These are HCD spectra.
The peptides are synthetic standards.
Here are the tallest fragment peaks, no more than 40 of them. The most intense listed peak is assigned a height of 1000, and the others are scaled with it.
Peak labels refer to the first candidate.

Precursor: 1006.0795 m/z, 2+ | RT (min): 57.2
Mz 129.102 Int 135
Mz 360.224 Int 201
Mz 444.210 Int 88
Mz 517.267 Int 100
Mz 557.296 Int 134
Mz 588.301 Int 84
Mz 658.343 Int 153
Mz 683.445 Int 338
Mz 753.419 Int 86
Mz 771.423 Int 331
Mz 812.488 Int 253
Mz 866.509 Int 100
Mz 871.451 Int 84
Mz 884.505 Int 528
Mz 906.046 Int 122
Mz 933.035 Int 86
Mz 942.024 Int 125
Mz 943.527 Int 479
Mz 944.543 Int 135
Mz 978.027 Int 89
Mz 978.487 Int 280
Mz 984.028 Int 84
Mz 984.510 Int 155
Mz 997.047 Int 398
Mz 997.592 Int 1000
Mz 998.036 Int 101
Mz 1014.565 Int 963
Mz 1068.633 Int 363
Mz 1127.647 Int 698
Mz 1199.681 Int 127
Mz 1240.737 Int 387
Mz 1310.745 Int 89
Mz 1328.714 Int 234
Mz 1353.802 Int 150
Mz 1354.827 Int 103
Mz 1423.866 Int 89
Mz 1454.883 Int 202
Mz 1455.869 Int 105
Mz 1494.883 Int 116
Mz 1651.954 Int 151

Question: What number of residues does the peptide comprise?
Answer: It has 18 residues.

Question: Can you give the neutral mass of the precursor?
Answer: Using (m/z − 1.00728) × 2, the mass is 2010.144 Da.

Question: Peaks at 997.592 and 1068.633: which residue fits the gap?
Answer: The gap comes to 71.041. The residue that fits is alanine (A), residue mass 71.037.

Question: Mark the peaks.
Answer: 360.224: y3 +NVK; 683.445: y6 +PLI; 812.488: y7 +E; 943.527: y8 +M; 1014.565: y9 +A; 1127.647: y10 +I; 1240.737: y11 +L; 1353.802: y12 +L; 1454.883: y13 +T; 906.046: y16^2 +KDL; 444.210: b4; 557.296: b5 +L; 658.343: b6 +T; 771.423: b7 +L; 884.505: b8 +L; 997.592: b9 +I; 1068.633: b10 +A; 1199.681: b11 +M; 1328.714: b12 +E; 1651.954: b15 +PLI; 933.035: b17^2 +NV; 129.102: y1-H2O; 753.419: b7-H2O; 866.509: b8-H2O

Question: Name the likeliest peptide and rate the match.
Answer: AEKDLTLLIAMEPLINVK
Posterior probability: 99%
Other possibilities: none close

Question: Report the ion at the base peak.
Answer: You are looking at b9 at m/z 997.592, which corresponds to the first 9 residues (AEKDLTLLI), charge 1+.

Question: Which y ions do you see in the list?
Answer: y3, y6, y7, y8, y9, y10, y11, y12, y13 and y16.